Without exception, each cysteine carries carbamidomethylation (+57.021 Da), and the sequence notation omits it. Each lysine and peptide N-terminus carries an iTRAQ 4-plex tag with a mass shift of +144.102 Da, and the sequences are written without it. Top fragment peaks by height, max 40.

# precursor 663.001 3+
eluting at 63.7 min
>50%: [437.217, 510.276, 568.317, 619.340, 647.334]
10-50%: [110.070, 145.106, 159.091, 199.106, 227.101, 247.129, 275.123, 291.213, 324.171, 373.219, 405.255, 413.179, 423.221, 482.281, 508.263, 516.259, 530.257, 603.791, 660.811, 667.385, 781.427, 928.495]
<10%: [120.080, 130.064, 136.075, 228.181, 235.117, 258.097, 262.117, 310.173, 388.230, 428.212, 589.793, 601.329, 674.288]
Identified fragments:
m/z 568.317: y3
m/z 510.276: b3
m/z 647.334: b4
m/z 437.217: b6++
m/z 619.340: a4
m/z 405.255: y2
m/z 227.101: internal PE
m/z 291.213: y1
m/z 110.070: imm(H)
m/z 781.427: y5
m/z 373.219: b2
m/z 482.281: a3
m/z 667.385: y4
m/z 660.811: b9++
m/z 413.179: internal PEW
m/z 530.257: b7++
m/z 159.091: imm(W)
m/z 199.106: internal PE-CO
m/z 324.171: b4++
m/z 275.123: internal HH
m/z 928.495: y6
m/z 603.791: b8++
m/z 145.106: tag ion
m/z 247.129: internal HH-CO
m/z 428.212: b6-H2O++
m/z 674.288: internal PEWFN
m/z 235.117: internal HP
m/z 120.080: imm(F)
m/z 388.230: y2-NH3
m/z 262.117: internal FN
m/z 136.075: imm(Y)
Interpretation: LDHHPEWFNVYNK
Match probability: 99%
Formula: C88[13C]6H131N23[15N]2O23
Calculated monoisotopic mass: 1985.9992 Da
Intensity explained: 90%
Protein: Pterin-4-alpha-carbinolamine dehydratase (PCBD1, P61457)
Position in protein: 60-72
Taxon: Homo sapiens
Observed mass: 1985.981 Da

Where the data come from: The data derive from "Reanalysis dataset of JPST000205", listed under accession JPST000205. The biological source of the sample is Homo sapiens. Sample details: strain: HCT116; material: cells; health: colorectal cancer; itraq mix: metastatic clone (116, 117) vs non-metastatic parent clone (114, 115). Cleaved with trypsin. Recorded on LTQ Orbitrap Velos.